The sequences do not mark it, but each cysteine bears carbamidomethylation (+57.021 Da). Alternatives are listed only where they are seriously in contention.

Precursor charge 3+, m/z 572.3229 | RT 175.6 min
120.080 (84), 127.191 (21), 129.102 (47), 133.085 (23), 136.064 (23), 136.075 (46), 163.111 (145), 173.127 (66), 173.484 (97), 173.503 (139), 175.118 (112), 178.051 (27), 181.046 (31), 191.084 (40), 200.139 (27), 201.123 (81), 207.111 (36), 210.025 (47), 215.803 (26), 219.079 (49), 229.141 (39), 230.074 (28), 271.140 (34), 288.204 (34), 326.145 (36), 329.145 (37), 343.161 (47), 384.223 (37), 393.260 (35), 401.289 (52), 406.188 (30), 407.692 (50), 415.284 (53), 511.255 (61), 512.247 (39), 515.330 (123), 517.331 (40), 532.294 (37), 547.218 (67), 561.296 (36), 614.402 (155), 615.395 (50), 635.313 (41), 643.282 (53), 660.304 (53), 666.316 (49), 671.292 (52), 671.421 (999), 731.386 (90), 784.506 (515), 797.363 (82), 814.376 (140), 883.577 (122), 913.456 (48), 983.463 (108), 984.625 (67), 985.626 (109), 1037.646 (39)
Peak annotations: 173.127 [internal TV-CO], 175.118 [y1], 191.084 [a2], 201.123 [internal TV], 219.079 [b2], 271.140 [internal GVN], 288.204 [y2], 329.145 [internal VDN], 343.161 [internal DNL], 384.223 [internal IGVN], 401.289 [y3], 515.330 [y4], 547.218 [b5], 614.402 [y5], 643.282 [b6-NH3], 660.304 [b6], 671.421 [y6], 784.506 [y7], 814.376 [b8-H2O], 883.577 [y8], 913.456 [b9-H2O], 984.625 [y9], 1037.646 [y10-H2O]
Best candidate: MSVDNLATVIGVNLIR (very strong, 99%)
Measured neutral mass: 1713.947 Da | Order not shown by the fragments: M1-S2, V3-N5

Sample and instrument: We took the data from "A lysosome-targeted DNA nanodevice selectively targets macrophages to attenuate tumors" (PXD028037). Species sampled: Mus musculus. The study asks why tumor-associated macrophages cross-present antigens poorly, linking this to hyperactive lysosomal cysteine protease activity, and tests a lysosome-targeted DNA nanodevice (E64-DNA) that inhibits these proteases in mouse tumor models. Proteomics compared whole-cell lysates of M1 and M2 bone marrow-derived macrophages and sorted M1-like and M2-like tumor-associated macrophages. The proteins underwent trypsin digestion. Instrument used: Orbitrap Fusion Lumos. Fragmentation used: HCD.